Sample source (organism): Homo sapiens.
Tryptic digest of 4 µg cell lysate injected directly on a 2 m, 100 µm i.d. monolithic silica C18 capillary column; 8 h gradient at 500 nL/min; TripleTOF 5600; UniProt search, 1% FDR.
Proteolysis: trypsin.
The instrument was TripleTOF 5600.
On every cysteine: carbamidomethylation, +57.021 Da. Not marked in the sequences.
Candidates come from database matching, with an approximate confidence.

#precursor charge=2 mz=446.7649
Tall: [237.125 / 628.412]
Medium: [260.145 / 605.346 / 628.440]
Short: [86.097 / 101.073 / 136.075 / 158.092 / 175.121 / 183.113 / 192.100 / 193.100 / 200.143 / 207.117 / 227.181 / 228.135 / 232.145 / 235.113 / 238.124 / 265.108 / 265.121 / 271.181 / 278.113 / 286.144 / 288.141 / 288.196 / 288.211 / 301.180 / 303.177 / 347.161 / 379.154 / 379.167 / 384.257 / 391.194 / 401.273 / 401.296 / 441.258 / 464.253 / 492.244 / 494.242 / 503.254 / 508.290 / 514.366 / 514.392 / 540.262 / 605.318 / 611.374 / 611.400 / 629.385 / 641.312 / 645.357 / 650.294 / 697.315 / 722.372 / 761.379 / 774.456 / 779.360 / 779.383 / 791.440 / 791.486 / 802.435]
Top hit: TYNIILR 99%
Chemical formula: C41H69N11O11 | Theoretical neutral mass: 891.5178 Da | Precursor error: -2.9 ppm | Intensity explained: 55% | Source protein: cGMP-dependent protein kinase 1 (PRKG1, Q13976) | Position in protein: 566-572 | Measured neutral mass: 891.515 Da | Residues the ladder does not order: none
Annotation:
- 175.121: y1
- 514.366: y4
- 628.412: y5
- 791.486: y6
- 265.121: b2
- 379.167: b3
- 492.244: b4
- 605.318: b5
- 158.092: y1-NH3
- 271.181: y2-NH3
- 384.257: y3-NH3
- 774.456: y6-NH3
- 237.125: a2
- 464.253: a4
- 228.135: int NI
- 278.113: int YN
- 86.097: immonium L/I
- 136.075: immonium Y